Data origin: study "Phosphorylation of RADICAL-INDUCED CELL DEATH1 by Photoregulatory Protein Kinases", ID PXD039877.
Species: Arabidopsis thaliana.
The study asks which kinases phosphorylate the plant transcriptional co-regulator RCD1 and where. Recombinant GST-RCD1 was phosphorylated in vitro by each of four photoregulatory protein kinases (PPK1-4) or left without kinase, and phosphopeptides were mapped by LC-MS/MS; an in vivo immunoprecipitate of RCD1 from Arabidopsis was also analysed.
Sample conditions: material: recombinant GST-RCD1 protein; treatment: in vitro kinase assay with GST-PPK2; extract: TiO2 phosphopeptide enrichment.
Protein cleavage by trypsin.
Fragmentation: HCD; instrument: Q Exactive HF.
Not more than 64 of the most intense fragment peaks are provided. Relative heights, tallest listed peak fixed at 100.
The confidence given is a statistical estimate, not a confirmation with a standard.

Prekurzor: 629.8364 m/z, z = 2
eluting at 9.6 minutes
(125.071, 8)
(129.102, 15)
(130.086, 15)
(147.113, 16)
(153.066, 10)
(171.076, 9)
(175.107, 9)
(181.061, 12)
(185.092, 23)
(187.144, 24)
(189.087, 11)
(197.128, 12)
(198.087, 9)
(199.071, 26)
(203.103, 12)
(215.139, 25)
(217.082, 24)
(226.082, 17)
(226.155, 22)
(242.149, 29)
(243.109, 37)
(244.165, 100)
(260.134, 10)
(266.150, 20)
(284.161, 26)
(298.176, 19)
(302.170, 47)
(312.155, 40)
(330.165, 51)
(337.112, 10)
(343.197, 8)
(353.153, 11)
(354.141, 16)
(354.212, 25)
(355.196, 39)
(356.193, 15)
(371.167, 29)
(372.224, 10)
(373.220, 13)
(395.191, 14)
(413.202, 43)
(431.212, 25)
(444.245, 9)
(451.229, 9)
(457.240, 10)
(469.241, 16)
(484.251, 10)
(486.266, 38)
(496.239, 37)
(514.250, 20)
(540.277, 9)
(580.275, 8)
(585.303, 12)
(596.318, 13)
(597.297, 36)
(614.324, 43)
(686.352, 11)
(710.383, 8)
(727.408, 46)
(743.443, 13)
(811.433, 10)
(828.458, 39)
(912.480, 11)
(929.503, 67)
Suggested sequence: [+27.9949]-STITTLQNQPK (90%)
Formula: C53H91N15O20 | Calculated monoisotopic mass: 1257.6565 Da | Error: +1.4 ppm | Intensity explained: 78% | Bonds covered: 9 of 10 | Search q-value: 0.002 | Residues whose order the peaks leave open: S1-T2
Marked peaks: y1-H2O (129.10) | y1-NH3 (130.09) | y1 (147.11) | TT-CO internal (175.11) | TT-H2O internal (185.09) | TI-CO internal (187.14) | a2 (189.09) | TI-H2O internal (197.13) | b2-H2O (199.07) | TT internal (203.10) | TI internal (215.14) | b2 (217.08) | y2-H2O (226.16) | LQ internal (242.15) | QN internal (243.11) | y2 (244.17) | a3 (302.17) | b3-H2O (312.16) | b3 (330.17) | TLQ internal (343.20) | y3-H2O (354.21) | y3-NH3 (355.20) | LQN internal (356.19) | QNQ internal (371.17) | y3 (372.22) | b4-H2O (413.20) | b4 (431.21) | TTLQ internal (444.25) | TLQN internal (457.24) | y4-NH3 (469.24) | LQNQ internal (484.25) | y4 (486.27) | b5-H2O (514.25) | y5-NH3 (597.30) | y5 (614.32) | y6-NH3 (710.38) | y6 (727.41) | y7-NH3 (811.43) | y7 (828.46) | y8-NH3 (912.48) | y8 (929.50)